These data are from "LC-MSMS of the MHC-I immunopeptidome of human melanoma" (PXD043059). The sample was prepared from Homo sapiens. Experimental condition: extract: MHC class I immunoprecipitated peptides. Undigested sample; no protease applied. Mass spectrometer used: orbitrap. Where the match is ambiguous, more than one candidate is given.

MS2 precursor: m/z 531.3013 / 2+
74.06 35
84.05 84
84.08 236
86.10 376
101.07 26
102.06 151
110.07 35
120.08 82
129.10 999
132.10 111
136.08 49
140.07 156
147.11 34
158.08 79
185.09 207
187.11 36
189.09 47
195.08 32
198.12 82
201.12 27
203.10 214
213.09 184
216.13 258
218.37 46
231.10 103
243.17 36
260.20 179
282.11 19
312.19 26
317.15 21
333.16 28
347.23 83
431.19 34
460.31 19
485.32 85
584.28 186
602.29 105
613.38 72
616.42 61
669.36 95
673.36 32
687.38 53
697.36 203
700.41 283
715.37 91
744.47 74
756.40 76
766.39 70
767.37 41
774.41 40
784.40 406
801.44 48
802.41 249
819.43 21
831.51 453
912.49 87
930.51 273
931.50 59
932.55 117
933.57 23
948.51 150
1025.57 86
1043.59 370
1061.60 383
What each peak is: 74.06: T immonium | 84.05: E-H2O immonium | 84.08: K-NH3 immonium | 86.10: L/I immonium | 101.07: Q immonium | 102.06: a(1) | 132.10: y(1) | 189.09: internal TS | 198.12: internal SK-H2O | 201.12: internal IS | 203.10: a(2) | 213.09: b(2)-H2O | 216.13: internal SK | 231.10: b(2) | 243.17: y(2)-NH3 | 260.20: y(2) | 317.15: internal TSQ | 347.23: y(3) | 460.31: y(4) | 485.32: internal RISK | 584.28: b(5)-H2O | 602.29: b(5) | 616.42: y(5) | 687.38: a(6) | 697.36: b(6)-H2O | 715.37: b(6) | 744.47: y(6) | 784.40: b(7)-H2O | 802.41: b(7) | 831.51: y(7) | 912.49: b(8)-H2O | 930.51: b(8) | 1061.60: precursor
Best hit: ETSQRISKL
Certainty: very high
Mods: none
Molecular formula: C44H80N14O16
Theoretical neutral mass: 1060.5877 Da
Mass error: +0.4 ppm
Explained intensity: 59%
Bond coverage: 7 of 8
Protein: Centromere protein F (CENPF, P49454)
Location: 880-888
Order not fixed by the main ion series: E1-T2